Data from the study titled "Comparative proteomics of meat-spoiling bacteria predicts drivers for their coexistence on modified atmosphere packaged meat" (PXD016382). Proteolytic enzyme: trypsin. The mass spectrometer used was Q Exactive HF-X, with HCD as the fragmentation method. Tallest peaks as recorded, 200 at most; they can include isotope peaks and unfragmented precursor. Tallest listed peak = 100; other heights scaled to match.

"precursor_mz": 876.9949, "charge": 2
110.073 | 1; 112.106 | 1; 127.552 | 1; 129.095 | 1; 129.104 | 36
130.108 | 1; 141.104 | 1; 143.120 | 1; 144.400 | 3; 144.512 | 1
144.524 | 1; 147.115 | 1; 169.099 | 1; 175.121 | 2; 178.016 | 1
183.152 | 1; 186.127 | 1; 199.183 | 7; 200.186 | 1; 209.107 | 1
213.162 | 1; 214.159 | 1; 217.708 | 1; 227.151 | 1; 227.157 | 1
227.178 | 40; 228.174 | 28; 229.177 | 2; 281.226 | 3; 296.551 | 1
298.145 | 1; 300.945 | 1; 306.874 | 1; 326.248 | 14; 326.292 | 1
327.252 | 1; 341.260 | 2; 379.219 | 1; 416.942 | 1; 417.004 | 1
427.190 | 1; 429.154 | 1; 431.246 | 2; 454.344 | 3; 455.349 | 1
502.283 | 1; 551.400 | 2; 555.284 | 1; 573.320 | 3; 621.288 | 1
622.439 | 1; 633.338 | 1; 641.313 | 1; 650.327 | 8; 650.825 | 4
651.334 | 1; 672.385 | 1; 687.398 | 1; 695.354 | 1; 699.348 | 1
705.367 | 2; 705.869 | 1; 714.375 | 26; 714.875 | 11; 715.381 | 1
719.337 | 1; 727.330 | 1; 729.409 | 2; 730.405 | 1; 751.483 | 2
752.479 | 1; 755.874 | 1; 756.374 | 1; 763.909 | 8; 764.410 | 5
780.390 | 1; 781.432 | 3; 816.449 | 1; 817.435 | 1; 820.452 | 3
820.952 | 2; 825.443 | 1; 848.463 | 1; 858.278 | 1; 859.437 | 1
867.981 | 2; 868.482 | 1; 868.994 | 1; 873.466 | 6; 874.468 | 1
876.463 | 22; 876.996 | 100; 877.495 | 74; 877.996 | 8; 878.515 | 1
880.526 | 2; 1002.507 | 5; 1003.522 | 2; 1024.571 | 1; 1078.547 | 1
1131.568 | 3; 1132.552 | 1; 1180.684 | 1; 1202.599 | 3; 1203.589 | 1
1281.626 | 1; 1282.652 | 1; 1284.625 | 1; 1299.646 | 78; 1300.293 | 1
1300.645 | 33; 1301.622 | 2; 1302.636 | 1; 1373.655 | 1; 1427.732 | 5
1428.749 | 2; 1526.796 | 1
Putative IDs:
- ILVKPAEEGSGVAAGGAAR | 99%
Modifications: none
Molecular formula: C75H129N23O25
Error: +12.7 ppm
Intensity explained: 81%
Cleavages seen: 15 of 18
Source protein: Small ribosomal subunit protein uS5 (rpsE, A0AB35FZU4)
Protein's organism: Leuconostoc gelidum
Assigned peaks:
ion	m/z
p^2	876.996
y15	1299.646
p^2 13C	877.495
b2	227.178
y15 13C	1300.645
internal VK	228.174
y16^2	714.375
b3	326.248
y16^2 13C	714.875
p^2 13C2	877.996
y15^2	650.327
y17^2	763.909
a2	199.183
y11	873.466
y12	1002.507
y17^2 13C	764.410
y16	1427.732
y15^2 13C	650.825
y18^2	820.452
y14	1202.599
b18-17^2	781.432
b4	454.344
y7	573.320
y16-18^2	705.367
y9	729.409
internal LVK	341.260
y5	431.246
y1	175.121
b5	551.400
internal VK 13C	229.177
b7	751.483
b8	880.526
y18^2 13C	820.952
y6	502.283
y10	816.449
b3 13C	327.252
y11 13C	874.468
y16^2 13C2	715.381
internal PAEE	427.190
y8	672.385
y16-18^2 13C	705.869
y15-18	1281.626
b6	622.439
internal PAE	298.145
b7 13C	752.479
b10	1024.571
a2 13C	200.186
internal PA	169.099
b4 13C	455.349
internal LV	213.162
internal PA-28	141.104